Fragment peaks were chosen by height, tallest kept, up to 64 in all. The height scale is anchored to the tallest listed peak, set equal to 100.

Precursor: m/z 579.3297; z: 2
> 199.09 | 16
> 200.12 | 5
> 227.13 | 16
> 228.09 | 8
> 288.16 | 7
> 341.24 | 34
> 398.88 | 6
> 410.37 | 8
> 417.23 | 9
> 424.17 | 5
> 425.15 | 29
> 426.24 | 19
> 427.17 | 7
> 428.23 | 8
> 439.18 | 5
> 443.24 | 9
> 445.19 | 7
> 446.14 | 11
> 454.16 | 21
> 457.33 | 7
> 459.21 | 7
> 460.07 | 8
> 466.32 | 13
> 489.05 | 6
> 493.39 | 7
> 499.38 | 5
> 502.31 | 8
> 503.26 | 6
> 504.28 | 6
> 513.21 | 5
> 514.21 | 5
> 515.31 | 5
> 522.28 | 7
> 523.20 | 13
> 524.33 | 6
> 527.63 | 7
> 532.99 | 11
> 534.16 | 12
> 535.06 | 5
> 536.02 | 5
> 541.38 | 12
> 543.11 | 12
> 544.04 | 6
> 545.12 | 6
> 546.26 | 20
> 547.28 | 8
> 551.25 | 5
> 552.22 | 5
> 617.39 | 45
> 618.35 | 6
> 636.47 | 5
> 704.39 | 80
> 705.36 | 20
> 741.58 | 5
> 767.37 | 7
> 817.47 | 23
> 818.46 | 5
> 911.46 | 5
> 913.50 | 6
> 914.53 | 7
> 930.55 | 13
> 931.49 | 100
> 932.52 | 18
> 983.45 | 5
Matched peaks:
* 288.16 = y2
* 417.23 = y3
* 546.26 = y4
* 617.39 = y5
* 704.39 = y6
* 817.47 = y7
* 931.49 = y8
* 466.32 = y8 2+
* 227.13 = b2
* 341.24 = b3
* 541.38 = b5
* 913.50 = y8-H2O
* 914.53 = y8-NH3
* 199.09 = a2
* 523.20 = y9 2+ or b5-H2O
* 547.28 = y4 13C
* 618.35 = y5 13C
* 705.36 = y6 13C
* 818.46 = y7 13C
* 932.52 = y8 13C
Top hit: IINLSAEEIR, 99%
Modified residues: none | Calculated monoisotopic mass: 1156.6452 Da | Error: -0.3 ppm | Explained intensity: 56% | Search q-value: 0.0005 | Source protein: Amidinotransferase (TCDM_02841, V5B5E2) | Protein positions: 265-274 | Species: Trypanosoma cruzi | Precursor neutral mass: 1156.645 Da

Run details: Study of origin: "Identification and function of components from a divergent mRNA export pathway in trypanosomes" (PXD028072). organism=Trypanosoma cruzi Dm28c. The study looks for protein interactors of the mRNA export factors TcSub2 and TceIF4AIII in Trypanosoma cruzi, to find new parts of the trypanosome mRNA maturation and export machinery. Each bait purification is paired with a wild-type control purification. Conditions of this sample: strain: Dm28c; genotype: wild type. enzyme=trypsin. Measured on LTQ Orbitrap XL ETD. Fragments were measured at unit resolution, so match them within 0.5 m/z.